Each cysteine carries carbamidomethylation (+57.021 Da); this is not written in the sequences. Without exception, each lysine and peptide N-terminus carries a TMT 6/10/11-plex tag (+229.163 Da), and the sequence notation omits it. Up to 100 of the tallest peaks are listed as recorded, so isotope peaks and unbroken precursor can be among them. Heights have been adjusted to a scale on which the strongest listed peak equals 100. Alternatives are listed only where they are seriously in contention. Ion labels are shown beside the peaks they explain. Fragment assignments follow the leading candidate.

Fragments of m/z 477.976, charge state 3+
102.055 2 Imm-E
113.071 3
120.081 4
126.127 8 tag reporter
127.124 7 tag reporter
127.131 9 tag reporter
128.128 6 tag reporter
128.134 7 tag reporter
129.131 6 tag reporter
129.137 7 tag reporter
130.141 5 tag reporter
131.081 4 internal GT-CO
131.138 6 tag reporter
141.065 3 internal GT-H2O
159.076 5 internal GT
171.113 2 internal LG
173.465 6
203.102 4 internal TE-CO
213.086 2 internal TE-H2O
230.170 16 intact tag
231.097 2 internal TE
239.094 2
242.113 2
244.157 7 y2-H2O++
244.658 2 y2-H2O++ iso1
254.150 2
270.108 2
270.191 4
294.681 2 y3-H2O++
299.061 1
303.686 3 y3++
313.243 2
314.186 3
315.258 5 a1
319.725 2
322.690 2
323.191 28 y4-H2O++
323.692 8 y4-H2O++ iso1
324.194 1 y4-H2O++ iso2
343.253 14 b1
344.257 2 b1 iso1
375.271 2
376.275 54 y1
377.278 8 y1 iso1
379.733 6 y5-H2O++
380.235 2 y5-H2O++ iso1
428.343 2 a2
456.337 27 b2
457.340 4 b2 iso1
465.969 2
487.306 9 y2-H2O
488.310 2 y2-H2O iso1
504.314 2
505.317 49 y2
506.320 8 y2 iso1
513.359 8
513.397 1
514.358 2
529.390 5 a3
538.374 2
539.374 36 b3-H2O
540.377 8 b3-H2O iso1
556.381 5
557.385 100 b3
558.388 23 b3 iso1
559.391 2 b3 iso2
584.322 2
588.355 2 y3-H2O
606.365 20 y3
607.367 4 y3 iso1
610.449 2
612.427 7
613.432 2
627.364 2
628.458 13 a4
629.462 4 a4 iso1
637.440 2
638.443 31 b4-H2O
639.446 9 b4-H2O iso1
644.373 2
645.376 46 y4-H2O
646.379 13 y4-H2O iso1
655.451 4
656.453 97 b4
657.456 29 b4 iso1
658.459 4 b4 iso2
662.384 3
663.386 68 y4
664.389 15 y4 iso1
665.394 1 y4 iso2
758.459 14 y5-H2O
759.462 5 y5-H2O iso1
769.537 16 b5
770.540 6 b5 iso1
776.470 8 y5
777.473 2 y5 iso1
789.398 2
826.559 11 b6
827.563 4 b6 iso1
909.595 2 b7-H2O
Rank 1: ILTVLGTEK
Confidence: 0.99
Mods: only the fixed ones
Calculated mass: 1430.9114 Da

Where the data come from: Origin (species): Thermochaetoides thermophila. Sample details: strain: CGMCC 3.17990; material: mycelium; medium: CCM medium; time: 3 days growth; temperature: 30, 50 and 55 °C mixed in one TMT set; fraction: 2. Digested with trypsin. The measurements used Q Exactive Plus as the mass spectrometer and HCD for fragmentation.